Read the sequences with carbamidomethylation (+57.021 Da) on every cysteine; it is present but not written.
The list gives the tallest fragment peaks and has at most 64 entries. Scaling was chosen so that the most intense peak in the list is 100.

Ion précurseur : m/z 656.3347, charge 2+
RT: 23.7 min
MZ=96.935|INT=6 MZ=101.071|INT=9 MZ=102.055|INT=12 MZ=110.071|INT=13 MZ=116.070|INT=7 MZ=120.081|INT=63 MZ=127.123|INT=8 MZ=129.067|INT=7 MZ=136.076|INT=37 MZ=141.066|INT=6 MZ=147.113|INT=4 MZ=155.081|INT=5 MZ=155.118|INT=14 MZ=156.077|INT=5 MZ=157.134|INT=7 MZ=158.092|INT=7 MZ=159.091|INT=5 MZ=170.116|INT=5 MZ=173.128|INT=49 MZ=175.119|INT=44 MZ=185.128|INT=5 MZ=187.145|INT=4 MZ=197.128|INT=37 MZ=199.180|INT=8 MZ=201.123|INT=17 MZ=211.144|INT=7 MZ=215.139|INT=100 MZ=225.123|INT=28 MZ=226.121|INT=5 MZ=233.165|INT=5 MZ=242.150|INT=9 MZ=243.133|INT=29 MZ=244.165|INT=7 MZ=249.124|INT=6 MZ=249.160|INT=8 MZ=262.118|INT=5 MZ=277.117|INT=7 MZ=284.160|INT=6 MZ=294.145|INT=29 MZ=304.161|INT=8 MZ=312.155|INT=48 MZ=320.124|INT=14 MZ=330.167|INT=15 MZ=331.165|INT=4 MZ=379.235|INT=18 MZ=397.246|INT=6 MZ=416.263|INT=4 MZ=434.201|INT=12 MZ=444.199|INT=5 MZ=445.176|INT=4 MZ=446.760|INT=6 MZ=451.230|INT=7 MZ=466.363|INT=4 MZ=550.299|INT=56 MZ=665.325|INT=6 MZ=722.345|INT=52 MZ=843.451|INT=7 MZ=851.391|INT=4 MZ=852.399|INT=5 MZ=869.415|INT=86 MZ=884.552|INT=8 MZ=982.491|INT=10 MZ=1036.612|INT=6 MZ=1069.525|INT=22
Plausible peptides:
1. ELSIFGDVFER | 99%
Monoisotopic mass: 1310.6507 Da | Bonds covered: 9 of 10
Matched peaks:
a1+: 102.055
F immonium: 120.081
y1-NH3+: 158.092
internal LS-CO: 173.128
y1+: 175.119
internal LS: 201.123
a2+: 215.139
b2-H2O+: 225.123
b2+: 243.133
internal FE-CO: 249.124
internal FE: 277.117
y2+: 304.161
b3-H2O+: 312.155
internal FGD: 320.124
b3+: 330.167
y3-NH3+: 434.201
y3+: 451.230
y4+: 550.299
y5+: 665.325
y6+: 722.345
y7+: 869.415
y8+: 982.491
y9+: 1069.525

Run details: The proteins were cleaved with trypsin. Instrument used: Q Exactive. Fragmentation used: HCD.